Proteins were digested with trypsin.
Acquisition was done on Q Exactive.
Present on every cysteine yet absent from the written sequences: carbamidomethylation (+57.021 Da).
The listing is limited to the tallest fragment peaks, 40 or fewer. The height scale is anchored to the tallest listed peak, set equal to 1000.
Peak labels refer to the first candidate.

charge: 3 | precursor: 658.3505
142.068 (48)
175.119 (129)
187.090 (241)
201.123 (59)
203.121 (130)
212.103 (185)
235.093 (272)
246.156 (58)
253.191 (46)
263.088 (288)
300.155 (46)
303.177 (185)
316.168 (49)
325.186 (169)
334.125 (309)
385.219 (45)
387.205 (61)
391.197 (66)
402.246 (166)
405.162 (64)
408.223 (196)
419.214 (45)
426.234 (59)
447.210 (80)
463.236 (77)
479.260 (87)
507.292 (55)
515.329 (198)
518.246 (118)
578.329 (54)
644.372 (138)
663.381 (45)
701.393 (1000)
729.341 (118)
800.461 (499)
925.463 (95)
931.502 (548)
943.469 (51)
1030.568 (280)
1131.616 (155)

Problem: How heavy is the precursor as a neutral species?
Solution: By the relation M = (m/z − 1.00728) × 3, M is 1972.030 Da.

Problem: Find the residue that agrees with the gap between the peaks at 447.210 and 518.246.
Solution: With a residue mass of 71.037, alanine (A) matches the gap of 71.036.

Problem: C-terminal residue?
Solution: Arginine, i.e. R.

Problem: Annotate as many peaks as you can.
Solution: y1 +R (175.12) | y2 +A (246.16) | y3 +G (303.18) | y4 +V (402.25) | y5 +L (515.33) | y6 +E (644.37) | y7 +G (701.39) | y8 +V (800.46) | y9 +M (931.50) | y10 +V (1030.57) | y11 +T (1131.62) | b2 +MM (263.09) | b3 +A (334.13) | b4 +I (447.21) | b5 +A (518.25) | b7 +PN (729.34) | b9 +LT (943.47) | y4-NH3 (385.22) | b9-H2O (925.46) | a2 (235.09) | a4 (419.21) | int. TV (201.12) | int. PN (212.10) | int. GEL (300.16) | int. MAI (316.17) | int. PNL (325.19) | int. MAIA (387.21) | int. PNLT (426.23)

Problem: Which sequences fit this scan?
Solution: MMAIAPNLTVMVGELVGAR - 99%

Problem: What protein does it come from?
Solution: Nucleolar protein 58 (nop58, A0A8C4H7H3), residues 280 to 298.

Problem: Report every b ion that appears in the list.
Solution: b2, b3, b4, b5, b7 and b9.

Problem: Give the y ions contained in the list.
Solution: y1, y2, y3, y4, y5, y6, y7, y8, y9, y10 and y11.

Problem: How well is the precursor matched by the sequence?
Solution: m/z calculated: 658.3509. Resulting error: -0.6 ppm.